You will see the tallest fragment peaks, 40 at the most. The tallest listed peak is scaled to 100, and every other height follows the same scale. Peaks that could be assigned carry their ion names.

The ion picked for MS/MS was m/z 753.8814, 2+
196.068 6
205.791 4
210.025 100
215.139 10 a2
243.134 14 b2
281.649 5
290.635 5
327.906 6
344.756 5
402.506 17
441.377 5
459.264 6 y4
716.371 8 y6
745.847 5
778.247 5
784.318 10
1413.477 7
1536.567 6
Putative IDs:
1. LEEYQKEQAVNR	90%
Modifications: none
Molecular formula: C64H103N19O23
Precursor mass error: +0.5 ppm
Bond coverage: 3 of 11
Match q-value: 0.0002
Protein: Small integral membrane protein 20 (Smim20, D3Z7Q2)
Neutral mass: 1505.748 Da

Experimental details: Organism of origin: Mus musculus. The sample: material: heart mitochondria; extract: digitonin, BN-PAGE gel slices. The protease here was trypsin. Source instrument: Q Exactive. These are deconvoluted peaks, so an ion of higher charge, the precursor included, can appear at its 1+ m/z.